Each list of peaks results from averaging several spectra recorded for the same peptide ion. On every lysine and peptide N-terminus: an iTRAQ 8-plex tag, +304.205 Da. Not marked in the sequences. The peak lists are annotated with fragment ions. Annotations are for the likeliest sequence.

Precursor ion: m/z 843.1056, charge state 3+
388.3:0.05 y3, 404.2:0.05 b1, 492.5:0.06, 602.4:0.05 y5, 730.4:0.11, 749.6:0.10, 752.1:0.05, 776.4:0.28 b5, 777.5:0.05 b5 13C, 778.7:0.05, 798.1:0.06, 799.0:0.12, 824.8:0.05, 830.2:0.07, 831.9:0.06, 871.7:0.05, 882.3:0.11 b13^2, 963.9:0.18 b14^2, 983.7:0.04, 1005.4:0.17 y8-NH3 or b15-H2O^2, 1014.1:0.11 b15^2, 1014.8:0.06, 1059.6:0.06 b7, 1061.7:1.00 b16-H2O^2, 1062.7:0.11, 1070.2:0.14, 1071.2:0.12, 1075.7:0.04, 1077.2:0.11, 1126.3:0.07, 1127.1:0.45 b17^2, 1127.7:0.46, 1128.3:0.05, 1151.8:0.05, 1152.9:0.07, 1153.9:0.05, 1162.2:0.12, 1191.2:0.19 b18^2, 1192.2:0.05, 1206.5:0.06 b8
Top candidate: VSGEVPWFGIEQEYTLLQQ, high
Formula: C110[13C]7H175N26[15N]O35
Monoisotopic mass: 2526.2949 Da
Protein: Glutamine synthetase, chloroplastic/mitochondrial (GLN2, Q43127)
Organism: Arabidopsis thaliana
Order taken from the database: S2-V5, P6-W7, G9-E13

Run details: Source organism: Arabidopsis thaliana. The peptide ions were fragmented by CID. Fragment tolerance: 0.5 m/z.